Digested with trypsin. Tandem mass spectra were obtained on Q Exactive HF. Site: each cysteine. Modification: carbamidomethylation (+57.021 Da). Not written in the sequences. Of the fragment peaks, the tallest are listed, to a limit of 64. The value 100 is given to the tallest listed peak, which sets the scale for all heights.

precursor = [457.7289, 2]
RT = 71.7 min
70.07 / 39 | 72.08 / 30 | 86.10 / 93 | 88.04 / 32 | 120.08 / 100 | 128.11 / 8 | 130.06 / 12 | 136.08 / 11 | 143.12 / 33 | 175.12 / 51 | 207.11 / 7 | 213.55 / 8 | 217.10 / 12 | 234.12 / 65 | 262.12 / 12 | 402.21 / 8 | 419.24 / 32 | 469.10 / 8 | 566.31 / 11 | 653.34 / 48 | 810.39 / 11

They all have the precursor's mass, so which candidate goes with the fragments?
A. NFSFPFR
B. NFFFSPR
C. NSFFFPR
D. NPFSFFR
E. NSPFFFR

Candidate A. In terms of matched b and y ions, the counts are 5 for A, 3 for B, 3 for C, 1 for D and 1 for E.

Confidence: 99%
Interpreted peaks: 175.12 -> y1 | 419.24 -> y3 | 566.31 -> y4 | 653.34 -> y5 | 262.12 -> b2 | 402.21 -> y3-NH3 | 234.12 -> a2 | 70.07 -> imm. P | 120.08 -> imm. F